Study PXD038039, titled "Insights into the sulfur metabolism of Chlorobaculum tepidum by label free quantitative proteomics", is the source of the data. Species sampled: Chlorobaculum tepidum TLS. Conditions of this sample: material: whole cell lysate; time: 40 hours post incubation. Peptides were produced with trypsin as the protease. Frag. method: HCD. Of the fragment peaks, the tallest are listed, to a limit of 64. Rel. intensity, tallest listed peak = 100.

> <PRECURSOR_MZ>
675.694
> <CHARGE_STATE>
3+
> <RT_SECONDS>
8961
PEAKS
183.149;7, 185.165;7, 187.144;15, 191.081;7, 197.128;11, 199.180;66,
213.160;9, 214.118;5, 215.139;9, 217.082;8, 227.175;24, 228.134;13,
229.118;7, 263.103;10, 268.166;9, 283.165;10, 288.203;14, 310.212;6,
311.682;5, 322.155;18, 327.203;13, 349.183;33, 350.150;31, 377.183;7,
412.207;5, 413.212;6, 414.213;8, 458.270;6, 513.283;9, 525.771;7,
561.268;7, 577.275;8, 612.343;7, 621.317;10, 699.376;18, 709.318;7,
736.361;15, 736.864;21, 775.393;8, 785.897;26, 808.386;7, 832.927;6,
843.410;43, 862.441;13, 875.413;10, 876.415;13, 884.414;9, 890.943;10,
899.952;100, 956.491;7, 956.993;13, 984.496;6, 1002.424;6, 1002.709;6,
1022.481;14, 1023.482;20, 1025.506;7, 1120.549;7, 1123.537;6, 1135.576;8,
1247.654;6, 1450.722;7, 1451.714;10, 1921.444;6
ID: IILDVTETFYRIPDSSR, probability 99%
Molecular formula: C91H145N23O29
Backbone bonds with an ion: 8 of 16
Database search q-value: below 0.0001
Protein match: Phytoene desaturase (CT0807, Q8KE83)
Location: 193-209
Observed mass: 2024.060 Da
Annotated peaks:
899.952 → y15²⁺
199.180 → a2
843.410 → y14²⁺
349.183 → y3
785.897 → y13²⁺
227.175 → b2
736.864 → y12²⁺ iso1
736.361 → y12²⁺
956.993 → y16²⁺ iso1
621.317 → y10²⁺
890.943 → y15-H2O²⁺
956.491 → y16²⁺
229.118 → internal LD
561.268 → y5